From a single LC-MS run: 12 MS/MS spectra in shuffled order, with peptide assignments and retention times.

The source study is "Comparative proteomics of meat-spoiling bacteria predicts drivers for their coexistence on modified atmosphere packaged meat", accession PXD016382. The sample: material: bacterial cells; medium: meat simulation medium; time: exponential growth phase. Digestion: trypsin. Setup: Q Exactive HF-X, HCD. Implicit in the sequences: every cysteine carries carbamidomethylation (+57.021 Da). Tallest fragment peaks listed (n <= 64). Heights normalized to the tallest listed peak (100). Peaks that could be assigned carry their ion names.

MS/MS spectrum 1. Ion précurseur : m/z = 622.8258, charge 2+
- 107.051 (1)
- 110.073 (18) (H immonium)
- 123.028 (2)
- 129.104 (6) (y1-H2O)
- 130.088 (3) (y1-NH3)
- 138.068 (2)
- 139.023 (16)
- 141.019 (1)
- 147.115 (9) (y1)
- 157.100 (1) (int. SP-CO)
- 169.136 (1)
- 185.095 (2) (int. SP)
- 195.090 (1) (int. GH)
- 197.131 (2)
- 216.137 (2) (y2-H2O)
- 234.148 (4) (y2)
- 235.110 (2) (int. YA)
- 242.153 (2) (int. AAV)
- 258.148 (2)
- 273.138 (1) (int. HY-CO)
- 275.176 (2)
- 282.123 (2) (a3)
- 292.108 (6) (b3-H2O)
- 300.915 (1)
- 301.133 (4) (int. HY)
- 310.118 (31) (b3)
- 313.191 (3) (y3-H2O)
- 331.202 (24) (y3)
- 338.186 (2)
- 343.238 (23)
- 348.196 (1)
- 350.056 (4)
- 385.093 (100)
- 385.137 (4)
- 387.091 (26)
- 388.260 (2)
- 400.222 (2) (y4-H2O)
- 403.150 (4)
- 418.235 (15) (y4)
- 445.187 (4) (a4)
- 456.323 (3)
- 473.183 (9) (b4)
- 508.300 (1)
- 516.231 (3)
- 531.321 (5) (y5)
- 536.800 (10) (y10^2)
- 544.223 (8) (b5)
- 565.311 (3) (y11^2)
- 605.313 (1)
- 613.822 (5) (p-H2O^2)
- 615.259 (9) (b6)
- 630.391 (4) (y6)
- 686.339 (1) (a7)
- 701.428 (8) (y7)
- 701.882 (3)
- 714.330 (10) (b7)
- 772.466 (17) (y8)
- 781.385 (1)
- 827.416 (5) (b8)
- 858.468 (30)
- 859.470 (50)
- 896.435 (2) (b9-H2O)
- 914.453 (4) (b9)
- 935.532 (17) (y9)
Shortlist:
1. DGHYAAVISPSK (prob. 99%)
Retention time: 33.3 min

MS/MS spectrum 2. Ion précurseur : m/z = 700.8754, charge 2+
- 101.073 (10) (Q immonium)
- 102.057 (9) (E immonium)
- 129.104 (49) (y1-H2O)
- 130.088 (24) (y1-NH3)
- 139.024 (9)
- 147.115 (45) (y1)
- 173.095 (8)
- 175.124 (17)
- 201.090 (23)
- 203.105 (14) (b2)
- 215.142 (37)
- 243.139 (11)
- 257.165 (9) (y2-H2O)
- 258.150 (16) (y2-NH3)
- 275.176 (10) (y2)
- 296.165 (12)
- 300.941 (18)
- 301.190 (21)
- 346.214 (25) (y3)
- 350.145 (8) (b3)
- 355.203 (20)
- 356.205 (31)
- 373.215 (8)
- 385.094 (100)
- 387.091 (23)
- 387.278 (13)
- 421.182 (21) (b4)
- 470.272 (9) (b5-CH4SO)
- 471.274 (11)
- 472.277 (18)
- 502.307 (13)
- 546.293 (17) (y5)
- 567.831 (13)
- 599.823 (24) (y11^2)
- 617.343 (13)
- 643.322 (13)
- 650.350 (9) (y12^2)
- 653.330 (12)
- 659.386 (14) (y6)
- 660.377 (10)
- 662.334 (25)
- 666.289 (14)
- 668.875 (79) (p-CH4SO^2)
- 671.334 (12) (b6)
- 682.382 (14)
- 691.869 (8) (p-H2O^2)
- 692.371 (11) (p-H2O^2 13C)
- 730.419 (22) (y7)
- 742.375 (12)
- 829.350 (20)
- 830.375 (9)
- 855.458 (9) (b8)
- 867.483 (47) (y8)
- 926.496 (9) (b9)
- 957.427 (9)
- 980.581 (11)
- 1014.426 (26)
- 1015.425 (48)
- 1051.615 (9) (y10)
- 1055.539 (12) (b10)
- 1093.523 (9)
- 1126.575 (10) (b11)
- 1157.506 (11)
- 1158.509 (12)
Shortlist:
1. TTM(ox)ALHAIAEAQK (prob. 99%)
Retention time: 32.7 min

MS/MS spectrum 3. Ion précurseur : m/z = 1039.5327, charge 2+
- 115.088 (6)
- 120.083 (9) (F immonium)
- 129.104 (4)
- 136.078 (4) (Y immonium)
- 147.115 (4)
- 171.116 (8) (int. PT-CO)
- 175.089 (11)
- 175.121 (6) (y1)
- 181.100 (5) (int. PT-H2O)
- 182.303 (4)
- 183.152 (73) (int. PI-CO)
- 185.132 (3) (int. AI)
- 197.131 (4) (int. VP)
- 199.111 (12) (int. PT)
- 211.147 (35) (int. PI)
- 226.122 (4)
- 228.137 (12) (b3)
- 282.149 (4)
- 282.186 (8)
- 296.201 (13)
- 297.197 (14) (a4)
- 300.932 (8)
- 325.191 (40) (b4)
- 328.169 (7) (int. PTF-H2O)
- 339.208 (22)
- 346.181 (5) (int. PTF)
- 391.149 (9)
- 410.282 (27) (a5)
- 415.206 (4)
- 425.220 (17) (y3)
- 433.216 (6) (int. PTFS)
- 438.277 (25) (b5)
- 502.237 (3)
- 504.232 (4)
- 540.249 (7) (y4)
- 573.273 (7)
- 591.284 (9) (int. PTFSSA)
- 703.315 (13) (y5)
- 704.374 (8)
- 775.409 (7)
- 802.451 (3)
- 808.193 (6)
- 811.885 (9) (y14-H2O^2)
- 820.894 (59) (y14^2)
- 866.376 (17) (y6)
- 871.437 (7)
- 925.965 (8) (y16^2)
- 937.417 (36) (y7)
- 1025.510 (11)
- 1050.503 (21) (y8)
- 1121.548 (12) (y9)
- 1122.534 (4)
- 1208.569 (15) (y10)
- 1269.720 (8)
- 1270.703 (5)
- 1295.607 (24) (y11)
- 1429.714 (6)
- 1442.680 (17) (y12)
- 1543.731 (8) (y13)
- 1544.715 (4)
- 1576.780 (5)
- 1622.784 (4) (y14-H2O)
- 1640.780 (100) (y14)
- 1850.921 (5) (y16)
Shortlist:
1. AGVPIPTFSSAIAYYDSYR (prob. 99%)
Probably mixed in: GM(ox)WLFFEKPETEFFGAK (2+, m/z 1040.51): 147.115 is y1; 391.149 is b3; 504.232 is b4; 1025.510 is y9; 1429.714 is y12; 1576.780 is y13
Retention time: 61.1 min

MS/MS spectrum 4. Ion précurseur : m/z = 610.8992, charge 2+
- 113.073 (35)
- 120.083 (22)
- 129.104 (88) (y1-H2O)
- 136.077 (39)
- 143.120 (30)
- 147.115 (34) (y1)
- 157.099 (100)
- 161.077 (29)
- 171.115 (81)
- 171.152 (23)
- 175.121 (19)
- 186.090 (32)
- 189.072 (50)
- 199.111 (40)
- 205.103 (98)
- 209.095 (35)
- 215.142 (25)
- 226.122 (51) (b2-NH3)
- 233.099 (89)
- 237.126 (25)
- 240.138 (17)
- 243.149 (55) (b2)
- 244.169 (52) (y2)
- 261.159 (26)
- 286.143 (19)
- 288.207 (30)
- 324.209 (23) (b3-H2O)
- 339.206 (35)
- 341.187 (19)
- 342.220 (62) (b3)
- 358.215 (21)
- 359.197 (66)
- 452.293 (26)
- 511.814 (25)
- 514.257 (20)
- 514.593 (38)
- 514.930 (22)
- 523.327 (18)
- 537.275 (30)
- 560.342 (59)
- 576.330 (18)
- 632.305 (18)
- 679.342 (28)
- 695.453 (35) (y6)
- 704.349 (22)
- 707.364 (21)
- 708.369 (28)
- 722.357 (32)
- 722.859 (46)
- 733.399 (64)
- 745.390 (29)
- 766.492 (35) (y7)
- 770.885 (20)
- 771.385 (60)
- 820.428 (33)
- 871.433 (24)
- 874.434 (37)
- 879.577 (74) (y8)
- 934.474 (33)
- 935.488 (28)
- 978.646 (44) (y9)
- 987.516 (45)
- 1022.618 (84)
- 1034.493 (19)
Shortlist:
1. NKVIAPLQIPK (prob. 99%)
Probably mixed in: DGLNSPVFEGGK (2+, m/z 610.31): 261.159 is y3; 286.143 is b3; 537.275 is y5; 733.399 is y7; 820.428 is y8; 934.474 is y9
Retention time: 43.0 min

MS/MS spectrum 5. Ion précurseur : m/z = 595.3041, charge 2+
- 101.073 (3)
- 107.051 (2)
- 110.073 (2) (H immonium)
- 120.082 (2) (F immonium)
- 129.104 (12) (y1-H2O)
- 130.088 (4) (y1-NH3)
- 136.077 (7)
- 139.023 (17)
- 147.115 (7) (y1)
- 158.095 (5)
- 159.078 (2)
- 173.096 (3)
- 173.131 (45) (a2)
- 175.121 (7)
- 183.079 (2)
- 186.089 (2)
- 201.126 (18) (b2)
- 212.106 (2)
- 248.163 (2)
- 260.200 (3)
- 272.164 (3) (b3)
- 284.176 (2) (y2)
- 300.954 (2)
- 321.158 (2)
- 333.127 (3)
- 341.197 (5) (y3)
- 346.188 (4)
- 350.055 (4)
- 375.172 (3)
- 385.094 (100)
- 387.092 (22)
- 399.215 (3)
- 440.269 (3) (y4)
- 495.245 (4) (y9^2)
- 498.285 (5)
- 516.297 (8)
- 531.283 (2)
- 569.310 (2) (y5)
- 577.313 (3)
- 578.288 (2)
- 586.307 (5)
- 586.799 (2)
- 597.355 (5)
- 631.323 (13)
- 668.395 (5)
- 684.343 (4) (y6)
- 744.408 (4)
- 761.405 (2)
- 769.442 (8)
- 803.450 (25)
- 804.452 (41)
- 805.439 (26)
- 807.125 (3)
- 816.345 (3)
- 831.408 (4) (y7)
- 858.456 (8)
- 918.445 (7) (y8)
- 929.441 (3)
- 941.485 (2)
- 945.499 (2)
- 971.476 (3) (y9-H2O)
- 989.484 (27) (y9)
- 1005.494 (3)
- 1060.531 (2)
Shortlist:
1. TVASFDEVGHK (prob. 99%)
Retention time: 33.1 min

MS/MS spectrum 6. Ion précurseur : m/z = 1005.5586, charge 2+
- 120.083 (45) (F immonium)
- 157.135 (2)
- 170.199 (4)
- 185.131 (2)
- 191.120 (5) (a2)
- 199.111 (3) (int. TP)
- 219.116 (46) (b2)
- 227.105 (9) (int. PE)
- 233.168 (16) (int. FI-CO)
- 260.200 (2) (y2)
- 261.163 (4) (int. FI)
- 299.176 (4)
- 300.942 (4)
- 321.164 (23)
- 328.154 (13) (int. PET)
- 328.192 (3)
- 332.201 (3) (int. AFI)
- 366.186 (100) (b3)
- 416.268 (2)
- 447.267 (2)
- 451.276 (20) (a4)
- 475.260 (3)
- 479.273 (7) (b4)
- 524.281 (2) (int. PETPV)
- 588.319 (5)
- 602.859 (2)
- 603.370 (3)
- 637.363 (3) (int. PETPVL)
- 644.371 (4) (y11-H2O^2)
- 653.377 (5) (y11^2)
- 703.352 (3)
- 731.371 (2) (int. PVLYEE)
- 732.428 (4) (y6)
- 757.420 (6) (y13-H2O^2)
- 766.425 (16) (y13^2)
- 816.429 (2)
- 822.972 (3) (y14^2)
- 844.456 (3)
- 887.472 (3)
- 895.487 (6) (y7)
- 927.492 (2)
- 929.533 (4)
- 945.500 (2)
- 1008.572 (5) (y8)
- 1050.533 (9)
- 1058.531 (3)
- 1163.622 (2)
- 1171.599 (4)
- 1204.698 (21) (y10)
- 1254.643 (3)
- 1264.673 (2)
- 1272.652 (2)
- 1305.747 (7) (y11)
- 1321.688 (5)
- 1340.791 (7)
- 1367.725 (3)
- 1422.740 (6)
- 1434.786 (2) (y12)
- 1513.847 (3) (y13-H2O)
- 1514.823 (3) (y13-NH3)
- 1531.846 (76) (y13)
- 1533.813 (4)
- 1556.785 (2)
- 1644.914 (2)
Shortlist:
1. FAFIPETPVLYEELTLK (prob. 99%)
Retention time: 66.4 min

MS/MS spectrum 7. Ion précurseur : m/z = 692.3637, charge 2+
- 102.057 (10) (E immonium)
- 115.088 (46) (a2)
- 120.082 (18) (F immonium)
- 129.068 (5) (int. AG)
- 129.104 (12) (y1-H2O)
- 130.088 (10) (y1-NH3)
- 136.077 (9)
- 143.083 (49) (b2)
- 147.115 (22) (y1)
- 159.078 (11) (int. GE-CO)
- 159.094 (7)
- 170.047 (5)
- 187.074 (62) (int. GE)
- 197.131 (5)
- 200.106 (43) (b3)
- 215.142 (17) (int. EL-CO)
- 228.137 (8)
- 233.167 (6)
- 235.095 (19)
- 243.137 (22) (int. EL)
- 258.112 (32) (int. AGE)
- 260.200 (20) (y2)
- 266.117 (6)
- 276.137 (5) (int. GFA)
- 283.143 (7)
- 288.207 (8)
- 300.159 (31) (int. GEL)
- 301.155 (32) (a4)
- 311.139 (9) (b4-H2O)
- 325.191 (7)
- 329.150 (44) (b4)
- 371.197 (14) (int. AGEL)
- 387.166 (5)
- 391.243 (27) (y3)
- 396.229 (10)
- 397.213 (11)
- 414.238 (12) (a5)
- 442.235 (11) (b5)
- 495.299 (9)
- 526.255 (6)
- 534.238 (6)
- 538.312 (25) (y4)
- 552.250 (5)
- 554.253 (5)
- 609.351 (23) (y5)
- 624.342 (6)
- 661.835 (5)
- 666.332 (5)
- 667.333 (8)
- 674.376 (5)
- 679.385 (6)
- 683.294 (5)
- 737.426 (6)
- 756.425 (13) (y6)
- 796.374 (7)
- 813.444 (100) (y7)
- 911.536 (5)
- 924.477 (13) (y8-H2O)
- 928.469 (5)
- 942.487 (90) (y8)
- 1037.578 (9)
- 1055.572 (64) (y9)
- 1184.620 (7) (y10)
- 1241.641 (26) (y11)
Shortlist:
1. AAGELEGFAFMLK (prob. 99%)
Probably mixed in: APNLVEISVNLTD (2+, m/z 692.88): 235.095 is y2; 283.143 is b3; 396.229 is b4; 495.299 is b5; 624.342 is b6; 737.426 is b7; 1037.578 is b10
Retention time: 60.5 min

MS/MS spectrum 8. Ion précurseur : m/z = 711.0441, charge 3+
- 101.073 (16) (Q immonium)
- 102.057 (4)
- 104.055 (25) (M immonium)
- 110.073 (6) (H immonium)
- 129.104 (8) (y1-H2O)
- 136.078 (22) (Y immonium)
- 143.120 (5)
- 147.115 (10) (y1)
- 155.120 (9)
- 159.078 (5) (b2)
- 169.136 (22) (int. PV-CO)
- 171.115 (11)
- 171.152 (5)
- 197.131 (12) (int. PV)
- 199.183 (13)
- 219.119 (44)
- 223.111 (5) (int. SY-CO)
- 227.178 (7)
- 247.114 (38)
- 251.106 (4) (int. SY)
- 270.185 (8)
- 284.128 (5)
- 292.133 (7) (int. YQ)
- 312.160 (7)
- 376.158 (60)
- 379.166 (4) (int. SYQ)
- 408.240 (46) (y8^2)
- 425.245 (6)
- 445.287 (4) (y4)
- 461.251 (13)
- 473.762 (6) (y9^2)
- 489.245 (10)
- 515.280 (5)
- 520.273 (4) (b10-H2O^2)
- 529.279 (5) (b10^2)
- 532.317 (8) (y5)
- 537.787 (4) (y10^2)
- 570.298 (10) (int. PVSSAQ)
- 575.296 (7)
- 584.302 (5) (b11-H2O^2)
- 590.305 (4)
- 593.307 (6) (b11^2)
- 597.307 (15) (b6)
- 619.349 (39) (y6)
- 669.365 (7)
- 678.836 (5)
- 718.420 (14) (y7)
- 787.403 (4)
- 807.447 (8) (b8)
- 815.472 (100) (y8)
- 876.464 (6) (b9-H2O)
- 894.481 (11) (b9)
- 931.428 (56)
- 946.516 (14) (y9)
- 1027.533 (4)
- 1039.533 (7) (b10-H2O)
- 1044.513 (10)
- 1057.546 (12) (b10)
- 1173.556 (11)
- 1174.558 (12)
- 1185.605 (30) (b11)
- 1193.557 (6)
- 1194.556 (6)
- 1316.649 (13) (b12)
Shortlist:
1. GTTSLHPISYQMPVSSAQVK (prob. 99%)
Probably mixed in: M(ox)VEIPDEEWQK (2+, m/z 710.33): 247.114 is b2; 376.158 is b3; 489.245 is b4; 590.305 is y4; 931.428 is y7; 1044.513 is y8; 1173.556 is y9
Retention time: 44.1 min

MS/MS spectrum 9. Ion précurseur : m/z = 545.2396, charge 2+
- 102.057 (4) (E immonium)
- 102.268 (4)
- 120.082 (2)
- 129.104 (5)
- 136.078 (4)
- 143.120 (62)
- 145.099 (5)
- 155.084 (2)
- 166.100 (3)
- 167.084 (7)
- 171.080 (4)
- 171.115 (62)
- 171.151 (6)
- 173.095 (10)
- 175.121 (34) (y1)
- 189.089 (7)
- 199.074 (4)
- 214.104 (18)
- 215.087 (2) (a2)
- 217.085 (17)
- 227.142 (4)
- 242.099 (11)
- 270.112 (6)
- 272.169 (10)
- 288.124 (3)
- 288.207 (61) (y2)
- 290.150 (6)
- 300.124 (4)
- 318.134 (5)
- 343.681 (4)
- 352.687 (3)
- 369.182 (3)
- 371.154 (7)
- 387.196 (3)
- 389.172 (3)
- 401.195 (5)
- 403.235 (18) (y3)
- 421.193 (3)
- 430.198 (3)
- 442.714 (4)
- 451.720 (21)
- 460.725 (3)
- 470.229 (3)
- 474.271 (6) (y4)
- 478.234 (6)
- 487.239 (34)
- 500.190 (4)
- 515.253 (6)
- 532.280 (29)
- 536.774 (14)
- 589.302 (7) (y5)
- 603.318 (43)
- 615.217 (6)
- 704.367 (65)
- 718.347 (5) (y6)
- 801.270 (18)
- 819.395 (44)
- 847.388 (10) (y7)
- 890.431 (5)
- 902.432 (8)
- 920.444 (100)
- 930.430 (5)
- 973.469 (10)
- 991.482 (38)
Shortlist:
1. (pyro)-QMEEDADIR (prob. 99%)
Retention time: 31.0 min

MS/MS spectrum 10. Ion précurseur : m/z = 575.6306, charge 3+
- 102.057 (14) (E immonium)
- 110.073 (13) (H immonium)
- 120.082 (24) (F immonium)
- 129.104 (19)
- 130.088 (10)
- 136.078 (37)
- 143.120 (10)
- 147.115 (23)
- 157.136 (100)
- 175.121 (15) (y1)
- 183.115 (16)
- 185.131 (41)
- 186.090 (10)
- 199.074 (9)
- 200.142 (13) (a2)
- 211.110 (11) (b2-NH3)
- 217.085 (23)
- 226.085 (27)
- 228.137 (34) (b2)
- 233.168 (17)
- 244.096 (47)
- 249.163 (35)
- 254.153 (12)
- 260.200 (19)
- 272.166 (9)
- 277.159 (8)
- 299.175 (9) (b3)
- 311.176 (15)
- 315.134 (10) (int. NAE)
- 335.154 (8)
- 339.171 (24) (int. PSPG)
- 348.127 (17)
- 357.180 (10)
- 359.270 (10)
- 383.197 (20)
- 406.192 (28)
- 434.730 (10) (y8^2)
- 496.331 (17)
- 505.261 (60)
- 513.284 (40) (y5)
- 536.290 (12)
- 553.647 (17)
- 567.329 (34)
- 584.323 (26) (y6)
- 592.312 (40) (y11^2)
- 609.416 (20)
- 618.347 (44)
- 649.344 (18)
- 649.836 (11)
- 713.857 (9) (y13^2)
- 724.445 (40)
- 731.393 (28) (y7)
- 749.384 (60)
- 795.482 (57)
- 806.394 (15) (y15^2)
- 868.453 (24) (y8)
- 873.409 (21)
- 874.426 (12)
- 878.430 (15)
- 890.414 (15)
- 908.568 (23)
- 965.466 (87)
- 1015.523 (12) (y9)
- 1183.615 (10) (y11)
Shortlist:
1. INAENPAFHFAPSPGR (prob. 99%)
Probably mixed in: ENLADIHVLK (2+, m/z 576.33): 147.115 is y1; 244.096 is b2; 260.200 is y2; 357.180 is b3; 359.270 is y3; 496.331 is y4; 609.416 is y5; 724.445 is y6; 795.482 is y7; 908.568 is y8
Retention time: 43.4 min

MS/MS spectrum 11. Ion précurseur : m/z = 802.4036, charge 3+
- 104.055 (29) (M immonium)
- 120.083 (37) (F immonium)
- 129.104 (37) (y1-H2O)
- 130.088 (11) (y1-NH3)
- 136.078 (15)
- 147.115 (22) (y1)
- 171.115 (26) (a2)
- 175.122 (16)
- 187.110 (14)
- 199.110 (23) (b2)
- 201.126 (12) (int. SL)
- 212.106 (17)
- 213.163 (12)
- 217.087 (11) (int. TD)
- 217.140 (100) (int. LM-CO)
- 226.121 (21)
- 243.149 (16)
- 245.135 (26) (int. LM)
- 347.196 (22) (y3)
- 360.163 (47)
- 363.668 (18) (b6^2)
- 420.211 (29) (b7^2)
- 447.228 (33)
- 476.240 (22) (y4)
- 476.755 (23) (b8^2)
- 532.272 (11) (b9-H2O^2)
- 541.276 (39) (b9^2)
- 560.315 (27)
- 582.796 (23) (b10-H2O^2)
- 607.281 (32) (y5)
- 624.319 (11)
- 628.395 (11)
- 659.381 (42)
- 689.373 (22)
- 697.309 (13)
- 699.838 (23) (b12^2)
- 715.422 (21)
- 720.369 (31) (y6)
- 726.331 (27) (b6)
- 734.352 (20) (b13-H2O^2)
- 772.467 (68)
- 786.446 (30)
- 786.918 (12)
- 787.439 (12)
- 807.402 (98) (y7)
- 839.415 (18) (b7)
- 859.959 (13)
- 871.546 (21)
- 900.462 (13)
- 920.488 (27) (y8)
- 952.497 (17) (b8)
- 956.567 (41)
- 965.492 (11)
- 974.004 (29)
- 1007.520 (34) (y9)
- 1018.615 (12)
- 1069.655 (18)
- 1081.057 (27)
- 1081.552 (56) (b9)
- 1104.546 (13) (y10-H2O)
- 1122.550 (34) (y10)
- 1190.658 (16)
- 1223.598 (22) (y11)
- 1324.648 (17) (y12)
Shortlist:
1. TPFENHLLETTDSLSLMEAEK (prob. 99%)
Probably mixed in: NKPTFTPNVDTGDFVIVINADK (3+, m/z 802.43): 243.149 is b2; 447.228 is y4; 560.315 is y5; 659.381 is y6; 689.373 is b6; 772.467 is y7; 1190.658 is y11
Retention time: 55.9 min

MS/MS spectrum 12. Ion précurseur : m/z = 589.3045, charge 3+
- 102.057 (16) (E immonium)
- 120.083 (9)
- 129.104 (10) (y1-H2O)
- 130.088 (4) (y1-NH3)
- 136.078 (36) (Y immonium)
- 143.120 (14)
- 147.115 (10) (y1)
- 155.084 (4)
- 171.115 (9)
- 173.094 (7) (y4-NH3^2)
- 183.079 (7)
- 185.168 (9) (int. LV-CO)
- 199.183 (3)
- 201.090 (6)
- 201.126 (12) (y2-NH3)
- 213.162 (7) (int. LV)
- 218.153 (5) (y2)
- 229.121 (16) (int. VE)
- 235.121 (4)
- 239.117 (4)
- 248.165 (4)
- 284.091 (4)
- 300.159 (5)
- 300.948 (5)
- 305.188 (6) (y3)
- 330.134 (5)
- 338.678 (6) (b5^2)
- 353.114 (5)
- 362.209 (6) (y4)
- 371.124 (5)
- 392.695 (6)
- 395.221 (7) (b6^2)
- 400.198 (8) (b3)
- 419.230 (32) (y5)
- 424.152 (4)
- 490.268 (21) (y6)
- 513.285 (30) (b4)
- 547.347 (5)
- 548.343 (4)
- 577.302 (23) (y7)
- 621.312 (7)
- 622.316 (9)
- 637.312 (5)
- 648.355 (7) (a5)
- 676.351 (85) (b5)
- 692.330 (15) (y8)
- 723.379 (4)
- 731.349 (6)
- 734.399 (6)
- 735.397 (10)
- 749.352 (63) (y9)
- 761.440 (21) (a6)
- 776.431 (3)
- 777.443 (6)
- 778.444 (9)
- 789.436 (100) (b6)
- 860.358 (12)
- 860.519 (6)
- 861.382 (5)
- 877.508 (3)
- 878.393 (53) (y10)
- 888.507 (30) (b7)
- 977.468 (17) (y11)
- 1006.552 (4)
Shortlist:
1. RNEIYLVEGDSAGGSAK (prob. 99%)
Retention time: 38.7 min